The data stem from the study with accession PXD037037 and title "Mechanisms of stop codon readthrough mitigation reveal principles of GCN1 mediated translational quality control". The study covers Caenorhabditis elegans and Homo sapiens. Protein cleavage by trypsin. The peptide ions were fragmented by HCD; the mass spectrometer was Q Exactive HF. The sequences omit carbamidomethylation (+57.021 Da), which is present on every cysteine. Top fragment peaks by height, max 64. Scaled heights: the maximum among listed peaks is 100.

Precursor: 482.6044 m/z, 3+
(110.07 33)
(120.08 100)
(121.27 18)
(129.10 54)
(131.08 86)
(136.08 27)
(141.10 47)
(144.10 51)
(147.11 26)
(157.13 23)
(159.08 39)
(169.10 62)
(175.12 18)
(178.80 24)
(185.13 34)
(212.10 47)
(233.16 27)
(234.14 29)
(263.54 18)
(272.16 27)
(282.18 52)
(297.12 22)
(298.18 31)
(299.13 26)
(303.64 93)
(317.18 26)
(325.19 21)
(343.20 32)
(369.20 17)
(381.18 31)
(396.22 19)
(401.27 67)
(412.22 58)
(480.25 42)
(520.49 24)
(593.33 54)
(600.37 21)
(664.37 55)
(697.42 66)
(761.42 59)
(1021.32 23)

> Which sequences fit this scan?
SALAASALPALVM[Oxidation]SK - confident

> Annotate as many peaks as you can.
ion	m/z
a2	131.08
y7-CH4SO	697.42
y7	761.42
y6	664.37
y1-H2O	129.10
y5	593.33
ALP internal	282.18
y4	480.25
b2	159.08
b4	343.20
y3	381.18
y2	234.14
b3	272.16
y1	147.11
y3-CH4SO	317.18
y6-CH4SO	600.37
b4-H2O	325.19
b5-H2O	396.22

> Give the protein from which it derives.
Large ribosomal subunit protein uL4 (RPL4, P36578, Homo sapiens), residues 126 to 140.

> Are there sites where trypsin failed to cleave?
No missed sites.